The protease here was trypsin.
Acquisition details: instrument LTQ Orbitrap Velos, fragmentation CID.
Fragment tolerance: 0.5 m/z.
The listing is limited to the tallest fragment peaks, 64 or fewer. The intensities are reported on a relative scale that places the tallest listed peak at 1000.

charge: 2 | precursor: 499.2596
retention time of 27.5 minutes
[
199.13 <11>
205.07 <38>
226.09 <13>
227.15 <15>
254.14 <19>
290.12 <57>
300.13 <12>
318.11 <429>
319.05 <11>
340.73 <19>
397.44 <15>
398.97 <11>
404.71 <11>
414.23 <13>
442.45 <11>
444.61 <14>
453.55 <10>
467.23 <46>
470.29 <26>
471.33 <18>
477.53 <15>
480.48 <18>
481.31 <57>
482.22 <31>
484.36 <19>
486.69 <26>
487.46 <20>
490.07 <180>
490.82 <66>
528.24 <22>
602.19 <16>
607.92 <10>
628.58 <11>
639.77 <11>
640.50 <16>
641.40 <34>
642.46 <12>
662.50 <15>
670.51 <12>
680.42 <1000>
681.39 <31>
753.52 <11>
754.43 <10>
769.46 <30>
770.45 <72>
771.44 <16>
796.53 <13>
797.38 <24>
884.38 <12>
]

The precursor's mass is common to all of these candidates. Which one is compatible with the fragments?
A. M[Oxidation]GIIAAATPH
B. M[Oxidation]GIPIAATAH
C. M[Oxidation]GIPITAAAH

B: M[Oxidation]GIPIAATAH.

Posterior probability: 99%
Explained peaks: 205.07 b2, 290.12 a3, 318.11 b3, 470.29 y5, 490.07 precursor-H2O++, 528.24 b5, 680.42 y7, 681.39 y7 isotope